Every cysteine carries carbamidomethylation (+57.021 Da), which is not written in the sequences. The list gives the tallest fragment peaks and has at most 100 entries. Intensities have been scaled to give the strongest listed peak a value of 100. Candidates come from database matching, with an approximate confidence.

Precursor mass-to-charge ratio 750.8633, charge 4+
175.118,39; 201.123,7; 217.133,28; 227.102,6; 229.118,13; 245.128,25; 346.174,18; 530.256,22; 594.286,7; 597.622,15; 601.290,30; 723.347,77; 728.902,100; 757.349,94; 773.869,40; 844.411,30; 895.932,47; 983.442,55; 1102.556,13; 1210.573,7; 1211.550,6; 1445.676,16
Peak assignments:
y1 +R	175.12
y4 +PEE	530.26
y5 +A	601.29
y7 +DK	844.41
y12	1445.68
y12²⁺	723.35
y13²⁺ +T	773.87
y15²⁺ +PF	895.93
y15³⁺	597.62
b5	594.29
b6 +Y	757.35
b8 +PE	983.44
b10 +LN	1210.57
int ID-CO	201.12
int PF-CO	217.13
int PE	227.10
int ID	229.12
int PF	245.13
int PFT	346.17
Candidates:
#1 VLHDEYPELNPFTPFDEIDKAPEER (0.90)
Intensity explained: 83%
Backbone bonds with an ion: 10 of 24
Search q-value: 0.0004
Neutral mass: 2999.424 Da
Order not shown by the fragments: V1-E5, P7-E8, L9-N10, P11-F12, P14-I18, D19-K20, P22-E24

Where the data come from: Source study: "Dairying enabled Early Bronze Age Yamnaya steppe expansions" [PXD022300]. Conditions of this sample: organism: Homo sapiens; material: dental calculus (ancient). Peptides were generated by digestion with trypsin. Note that the instrument was Q Exactive HF.